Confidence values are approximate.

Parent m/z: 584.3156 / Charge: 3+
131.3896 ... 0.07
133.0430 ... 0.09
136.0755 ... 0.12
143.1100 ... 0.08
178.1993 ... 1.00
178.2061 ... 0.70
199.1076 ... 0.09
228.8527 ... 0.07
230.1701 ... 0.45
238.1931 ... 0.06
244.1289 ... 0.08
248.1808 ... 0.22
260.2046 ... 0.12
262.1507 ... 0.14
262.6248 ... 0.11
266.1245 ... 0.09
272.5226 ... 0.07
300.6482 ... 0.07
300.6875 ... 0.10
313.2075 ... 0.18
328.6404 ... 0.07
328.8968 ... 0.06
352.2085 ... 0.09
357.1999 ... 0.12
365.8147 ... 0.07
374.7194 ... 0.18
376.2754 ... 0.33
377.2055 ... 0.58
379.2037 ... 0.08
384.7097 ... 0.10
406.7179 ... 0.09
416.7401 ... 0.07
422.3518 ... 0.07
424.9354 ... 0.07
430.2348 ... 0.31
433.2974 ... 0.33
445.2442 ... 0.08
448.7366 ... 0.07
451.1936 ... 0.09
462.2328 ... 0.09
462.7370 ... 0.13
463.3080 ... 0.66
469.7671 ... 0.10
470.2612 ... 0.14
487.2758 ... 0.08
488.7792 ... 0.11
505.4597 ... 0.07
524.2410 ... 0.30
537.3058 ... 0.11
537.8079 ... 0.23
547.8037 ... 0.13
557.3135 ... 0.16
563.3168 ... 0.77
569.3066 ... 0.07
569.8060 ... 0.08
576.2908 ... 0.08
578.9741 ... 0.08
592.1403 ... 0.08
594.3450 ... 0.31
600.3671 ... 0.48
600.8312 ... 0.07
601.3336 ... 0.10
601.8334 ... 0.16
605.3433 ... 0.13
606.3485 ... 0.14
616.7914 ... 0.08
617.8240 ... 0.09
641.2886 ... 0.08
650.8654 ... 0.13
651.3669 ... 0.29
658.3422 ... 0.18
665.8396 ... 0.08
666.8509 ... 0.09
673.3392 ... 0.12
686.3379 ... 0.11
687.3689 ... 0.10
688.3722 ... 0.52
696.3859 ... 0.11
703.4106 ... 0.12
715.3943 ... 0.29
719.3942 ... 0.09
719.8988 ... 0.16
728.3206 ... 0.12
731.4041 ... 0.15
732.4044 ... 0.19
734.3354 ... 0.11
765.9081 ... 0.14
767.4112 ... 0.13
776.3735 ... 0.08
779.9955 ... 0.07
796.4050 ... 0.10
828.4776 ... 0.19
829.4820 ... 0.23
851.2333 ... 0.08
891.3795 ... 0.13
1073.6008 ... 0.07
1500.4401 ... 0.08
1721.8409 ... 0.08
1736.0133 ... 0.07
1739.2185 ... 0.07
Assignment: [TMT6plex]-M[Oxidation]PPSHQLDHSK[TMT6plex]
P(correct): 99%
Modifications: a TMT 6/10/11-plex tag on the N-terminus, oxidation on M1 and a TMT 6/10/11-plex tag on K11
Formula: C70[13C]8H125N19[15N]2O22S
Precursor mass error: +0.7 ppm
Explained intensity: 25%
Bonds covered: 7 of 10
Taxon: Mus musculus
Neutral mass: 1749.925 Da
Matched peaks: 463.3080 = y2, 377.2055 = b1, 600.3671 = y3, 230.1701 = tag ion, 376.2754 = y1, 594.3450 = b4-CH4SO, 715.3943 = y4, 828.4776 = y5, 658.3422 = b4, 731.4041 = b5-CH4SO, 470.2612 = y6-NH3++, 300.6875 = y3++, 469.7671 = y6-H2O++, 462.2328 = b6++, 576.2908 = b8++

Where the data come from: The specimen is from Mus musculus. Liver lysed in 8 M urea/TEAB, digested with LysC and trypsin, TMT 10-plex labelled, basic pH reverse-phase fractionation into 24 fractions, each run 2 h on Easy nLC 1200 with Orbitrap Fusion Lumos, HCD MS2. The sample: run type: fraction series; material: liver; genotype: Hlcs floxed; time: 24 h fasted; tmt mix: eGFP-injected control and iCre-injected Hlcs liver knockout; fraction: 14. enzyme=trypsin. The instrument in this experiment was Orbitrap Fusion Lumos; ions were fragmented by HCD.